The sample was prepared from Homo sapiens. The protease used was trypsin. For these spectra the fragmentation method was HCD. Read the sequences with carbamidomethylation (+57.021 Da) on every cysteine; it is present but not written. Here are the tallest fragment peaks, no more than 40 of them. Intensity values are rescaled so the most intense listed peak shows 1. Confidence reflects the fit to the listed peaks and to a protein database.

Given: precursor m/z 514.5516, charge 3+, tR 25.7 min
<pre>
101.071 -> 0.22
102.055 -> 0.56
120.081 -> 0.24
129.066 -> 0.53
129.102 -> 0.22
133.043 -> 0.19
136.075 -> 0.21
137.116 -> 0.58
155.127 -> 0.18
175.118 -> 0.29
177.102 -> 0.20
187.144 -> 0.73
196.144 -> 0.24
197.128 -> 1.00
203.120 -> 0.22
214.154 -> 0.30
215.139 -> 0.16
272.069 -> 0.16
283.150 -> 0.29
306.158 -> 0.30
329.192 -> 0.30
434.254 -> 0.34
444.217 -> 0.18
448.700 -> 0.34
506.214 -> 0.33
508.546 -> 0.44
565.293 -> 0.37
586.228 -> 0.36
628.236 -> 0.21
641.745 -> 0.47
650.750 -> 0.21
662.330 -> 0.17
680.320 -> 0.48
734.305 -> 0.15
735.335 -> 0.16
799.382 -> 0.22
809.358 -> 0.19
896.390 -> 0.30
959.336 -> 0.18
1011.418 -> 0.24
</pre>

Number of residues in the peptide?
It contains 12 residues.

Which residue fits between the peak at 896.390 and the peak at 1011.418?
A difference of 115.028 is observed; it matches aspartate (D), residue mass 115.027.

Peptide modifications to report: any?
No reportable modification.

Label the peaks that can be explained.
175.118: y1, 306.158: y2, 434.254: y3, 565.293: y4, 283.150: y4²⁺, 680.320: y5, 809.358: y6, 896.390: y7, 448.700: y7²⁺, 1011.418: y8, 506.214: y8²⁺, 586.228: y9²⁺, 650.750: y10²⁺, 641.745: y10-H2O²⁺, 628.236: b5-H2O, 959.336: b8-H2O, 101.071: a1, 214.154: a2, 508.546: p-H2O³⁺, 102.055: Imm-E, 133.043: Imm-C(cam)

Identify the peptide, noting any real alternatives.
QIECDSEDMKMR
How sure: 99%

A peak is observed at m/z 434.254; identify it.
Peak at m/z 434.254, assigned y3: the last 3 residues (KMR), charge 1+.

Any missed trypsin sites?
Yes; the enzyme missed 1, after K10.

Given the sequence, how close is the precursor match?
Compared with the calculated m/z (514.5513), the error amounts to +0.6 ppm.